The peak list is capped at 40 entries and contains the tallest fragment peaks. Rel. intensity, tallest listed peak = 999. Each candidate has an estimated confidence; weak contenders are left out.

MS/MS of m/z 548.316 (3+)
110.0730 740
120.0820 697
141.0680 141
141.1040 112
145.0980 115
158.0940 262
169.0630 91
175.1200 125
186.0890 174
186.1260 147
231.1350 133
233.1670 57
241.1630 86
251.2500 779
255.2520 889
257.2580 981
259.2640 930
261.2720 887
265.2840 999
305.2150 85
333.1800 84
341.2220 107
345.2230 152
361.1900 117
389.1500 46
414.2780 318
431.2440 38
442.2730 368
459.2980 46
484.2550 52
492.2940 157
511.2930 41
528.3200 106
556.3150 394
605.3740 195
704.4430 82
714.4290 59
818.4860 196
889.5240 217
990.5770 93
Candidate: [+304.2071]-HNPTANVLFLGR, very strong, 99%
Modifications: a TMTpro tag on the N-terminus
Theoretical neutral mass: 1641.9276 Da
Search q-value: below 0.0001
Precursor neutral mass: 1641.926 Da
Fragment matches: {"imm. H": 110.0730, "imm. F": 120.0820, "b2": 556.3150, "b1": 442.2730, "a1": 414.2780, "y1-17": 158.0940, "y8": 889.5240, "y7": 818.4860, "y5": 605.3740, "y4": 492.2940, "y3": 345.2230, "y1": 175.1200, "a2": 528.3200, "y9": 990.5770, "whole tag": 305.2150, "y6": 704.4430}

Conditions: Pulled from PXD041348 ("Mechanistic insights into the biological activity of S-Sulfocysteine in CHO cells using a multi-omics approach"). Sampled organism(s): Cricetulus griseus. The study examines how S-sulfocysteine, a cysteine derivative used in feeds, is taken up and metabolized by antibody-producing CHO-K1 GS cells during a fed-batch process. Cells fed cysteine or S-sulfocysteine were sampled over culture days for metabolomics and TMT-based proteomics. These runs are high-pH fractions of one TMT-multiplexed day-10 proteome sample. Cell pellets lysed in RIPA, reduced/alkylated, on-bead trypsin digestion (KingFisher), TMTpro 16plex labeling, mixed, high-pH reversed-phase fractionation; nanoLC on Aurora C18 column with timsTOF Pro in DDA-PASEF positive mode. Digested with trypsin. The measurements were made on timsTOF Pro.